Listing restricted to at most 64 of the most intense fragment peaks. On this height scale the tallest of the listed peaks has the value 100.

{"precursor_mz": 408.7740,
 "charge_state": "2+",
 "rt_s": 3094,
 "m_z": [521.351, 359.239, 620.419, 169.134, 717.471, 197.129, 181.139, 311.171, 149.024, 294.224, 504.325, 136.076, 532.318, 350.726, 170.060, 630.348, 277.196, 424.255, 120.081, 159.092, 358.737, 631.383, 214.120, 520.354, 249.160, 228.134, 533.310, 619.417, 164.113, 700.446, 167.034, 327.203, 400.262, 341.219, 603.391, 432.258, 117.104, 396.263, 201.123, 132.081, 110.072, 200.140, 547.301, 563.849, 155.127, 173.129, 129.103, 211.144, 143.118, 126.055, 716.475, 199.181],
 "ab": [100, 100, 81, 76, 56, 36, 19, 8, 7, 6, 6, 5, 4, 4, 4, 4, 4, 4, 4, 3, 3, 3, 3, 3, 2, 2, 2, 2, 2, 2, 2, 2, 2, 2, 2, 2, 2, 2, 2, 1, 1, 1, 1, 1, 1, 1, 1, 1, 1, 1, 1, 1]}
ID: VPVNLLR(+6.02), high
Mods: a heavy SILAC label on R7 | Theoretical neutral mass: 815.5325 Da | Backbone bonds with an ion: 5 of 6 | Organism: Homo sapiens | Neutral mass: 815.533 Da
Marked peaks: 164.113 is y1-NH3; 169.134 is a2; 181.139 is y1; 197.129 is b2; 200.140 is int NL-CO; 214.120 is int VN; 228.134 is int NL; 277.196 is y2-NH3; 294.224 is y2; 311.171 is int PVN; 327.203 is int VNL; 341.219 is int NLL; 350.726 is y6-NH3++; 359.239 is y6++; 400.262 is prec-NH3++; 424.255 is int PVNL; 504.325 is y4-NH3; 521.351 is y4; 603.391 is y5-NH3; 620.419 is y5; 700.446 is y6-NH3; 717.471 is y6

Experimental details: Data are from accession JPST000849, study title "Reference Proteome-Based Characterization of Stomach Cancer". Sample from Homo sapiens. Experimental condition: strain: SNU-1; material: cells; health: stomach cancer; fraction: fraction 7. enzyme=trypsin. Run on Q Exactive, fragmented with HCD.